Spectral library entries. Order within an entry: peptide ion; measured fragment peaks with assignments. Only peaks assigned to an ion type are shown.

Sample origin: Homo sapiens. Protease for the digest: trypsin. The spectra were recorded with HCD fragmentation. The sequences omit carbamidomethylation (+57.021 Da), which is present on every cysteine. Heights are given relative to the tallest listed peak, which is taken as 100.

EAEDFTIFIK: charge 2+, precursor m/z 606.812
120.081 | 67 "immonium F"
129.103 | 29 "y1-H2O+"
130.087 | 35 "y1-NH3+"
147.113 | 68 "y1+"
173.093 | 69 "a2+"
183.077 | 79 "b2-H2O+"
187.144 | 13 "int(TI-CO)"
201.087 | 30 "b2+"
215.140 | 22 "int(TI)"
227.067 | 18 "int(ED-H2O)"
231.113 | 9 "int(FT-H2O)"
233.165 | 32 "int(IF-CO)"
235.108 | 12 "int(DF-CO)"
242.186 | 3 "y2-H2O+"
245.077 | 34 "int(ED)"
249.124 | 11 "int(FT)"
260.197 | 53 "y2+"
261.160 | 21 "int(IF)"
263.102 | 4 "int(DF)"
312.120 | 32 "b3-H2O+"
316.113 | 3 "int(AED)"
344.197 | 15 "int(FTI-H2O)"
346.140 | 23 "int(DFT-H2O)"
362.209 | 25 "int(FTI)"
364.152 | 16 "int(DFT)"
374.136 | 3 "int(EDF-H2O)"
392.148 | 4 "int(EDF)"
407.266 | 100 "y3+"
427.146 | 45 "b4-H2O+"
475.293 | 7 "int(TIFI)"
477.235 | 8 "int(DFTI)"
493.194 | 3 "int(EDFT)"
509.275 | 7 "int(FTIF)"
520.350 | 42 "y4+"
574.214 | 7 "b5-H2O+"
621.399 | 83 "y5+"
675.262 | 15 "b6-H2O+"
750.460 | 3 "y6-H2O+"
768.465 | 59 "y6+"
865.488 | 10 "y7-H2O+"
883.494 | 78 "y7+"
994.527 | 14 "y8-H2O+"
1012.535 | 43 "y8+"
1083.576 | 4 "y9+"
Est. probability: 0.85

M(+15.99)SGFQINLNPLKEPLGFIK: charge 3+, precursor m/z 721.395
101.072 | 22 "immonium Q"
120.081 | 100 "immonium F"
129.102 | 58 "y1-H2O+"
130.086 | 29 "y1-NH3+"
147.113 | 46 "y1+"
171.077 | 15 "b2-CH4SO+"
207.080 | 29 "a2+"
228.100 | 8 "b3-CH4SO+"
235.075 | 59 "b2+"
242.186 | 7 "y2-H2O+"
260.197 | 23 "y2+"
268.165 | 10 "int(PLG)"
292.098 | 16 "b3+"
325.188 | 9 "int(LNP)"
333.156 | 12 "int(GFQ)"
356.196 | 8 "int(QIN)"
415.236 | 14 "int(PLGF)"
464.288 | 16 "y4+"
528.319 | 7 "int(PLGFI)"
567.223 | 7 "b5+"
571.357 | 13 "y10++"
674.425 | 65 "y6+"
741.938 | 6 "y13++"
742.446 | 7 "y13++ isotope"
785.462 | 21 "y7-H2O+"
798.482 | 7 "y14++"
803.471 | 23 "y7+"
931.565 | 21 "y8+"
1141.701 | 41 "y10+"
1255.734 | 12 "y11+"
Est. probability: 0.99

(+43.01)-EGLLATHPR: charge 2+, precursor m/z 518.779
143.118 | 7 "int(GL-CO)"
145.061 | 10 "a1+"
155.082 | 13 "int(AT-H2O)"
157.134 | 2 "int(LA-CO)"
158.093 | 2 "y1-NH3+"
171.113 | 2 "int(GL)"
173.056 | 29 "b1+"
173.092 | 2 "int(AT)"
175.119 | 18 "y1+"
185.129 | 3 "int(LA)"
230.077 | 63 "b2+"
239.114 | 2 "int(TH)"
255.145 | 9 "y2-NH3+"
255.643 | 5 "y4++"
272.172 | 33 "y2+"
282.156 | 2 "y5-H2O++"
284.197 | 3 "int(GLL)"
291.162 | 5 "y5++"
310.152 | 6 "int(ATH)"
315.167 | 26 "a3+"
338.698 | 2 "y6-H2O++"
343.161 | 29 "b3+"
347.703 | 8 "y6++"
392.205 | 4 "y3-NH3+"
395.243 | 3 "y7-H2O++"
409.231 | 15 "y3+"
423.236 | 4 "int(LATH)"
456.245 | 6 "b4+"
492.267 | 2 "y4-H2O+"
510.278 | 40 "y4+"
563.305 | 5 "y5-H2O+"
564.288 | 5 "y5-NH3+"
581.316 | 100 "y5+"
694.400 | 99 "y6+"
807.484 | 7 "y7+"
847.479 | 3 "y8-NH3+"
864.505 | 34 "y8+"
Est. probability: 0.99

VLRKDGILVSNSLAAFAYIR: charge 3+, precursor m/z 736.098
115.087 | 3 "int(AA-CO)"
120.082 | 15 "immonium F"
136.077 | 15 "immonium Y"
143.083 | 3 "int(AA)"
143.119 | 3 "int(GI-CO)"
171.114 | 3 "int(GI)"
173.130 | 4 "int(SL-CO)"
175.120 | 20 "y1+"
185.167 | 15 "a2+"
199.183 | 3 "int(IL-CO)"
201.126 | 4 "int(SL)"
202.084 | 12 "int(SN)"
213.161 | 14 "b2+"
227.178 | 3 "int(IL)"
286.142 | 4 "int(DGI)"
288.205 | 4 "y2+"
391.753 | 4 "b7++"
448.299 | 3 "b8++"
451.270 | 4 "y3+"
497.827 | 19 "b9++"
522.309 | 24 "y4+"
598.366 | 5 "b11++"
612.388 | 6 "b5+"
632.879 | 12 "b12-H2O++"
633.372 | 13 "b12-NH3++"
641.887 | 14 "b12++"
669.378 | 45 "y5+"
689.917 | 5 "b13-NH3++"
698.427 | 4 "b13++"
730.423 | 5 "prec-NH3+++"
733.941 | 6 "b14++"
740.415 | 77 "y6+"
754.503 | 11 "a7+"
782.491 | 19 "b7+"
811.458 | 100 "y7+"
895.586 | 23 "b8+"
924.542 | 35 "y8+"
994.642 | 18 "b9+"
1011.581 | 27 "y9+"
1125.618 | 22 "y10+"
1212.644 | 43 "y11+"
Est. probability: 0.99